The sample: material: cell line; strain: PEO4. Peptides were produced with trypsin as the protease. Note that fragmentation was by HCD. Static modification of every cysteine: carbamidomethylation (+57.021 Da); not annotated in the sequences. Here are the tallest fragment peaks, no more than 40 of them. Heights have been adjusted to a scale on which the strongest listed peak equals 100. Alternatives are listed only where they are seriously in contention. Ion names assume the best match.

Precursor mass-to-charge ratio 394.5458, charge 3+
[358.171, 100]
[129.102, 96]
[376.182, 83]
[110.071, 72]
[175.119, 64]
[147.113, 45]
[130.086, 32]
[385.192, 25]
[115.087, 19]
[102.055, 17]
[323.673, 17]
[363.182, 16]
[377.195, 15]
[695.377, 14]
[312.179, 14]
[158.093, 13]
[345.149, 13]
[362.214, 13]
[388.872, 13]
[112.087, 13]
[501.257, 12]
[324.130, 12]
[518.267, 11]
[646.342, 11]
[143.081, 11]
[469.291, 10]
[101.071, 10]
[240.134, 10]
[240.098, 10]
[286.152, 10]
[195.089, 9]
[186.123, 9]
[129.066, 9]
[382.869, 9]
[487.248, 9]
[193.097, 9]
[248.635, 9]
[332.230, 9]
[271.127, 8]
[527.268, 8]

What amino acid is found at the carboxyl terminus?
It is lysine (K).

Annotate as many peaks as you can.
y1 +K 147.113
y3 +GK 332.230
y4 +H 469.291
y6 +PE 695.377
y9 2+ +EQT 527.268
b4 487.248
b9 2+ 518.267
y1-H2O 129.102
y1-NH3 130.086
b2-H2O 240.134
precursor-NH3 3+ 388.872
internal EHG 324.130
imm Q 101.071
imm E 102.055
imm H 110.071

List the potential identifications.
1) KEQTPEHGKK 0.99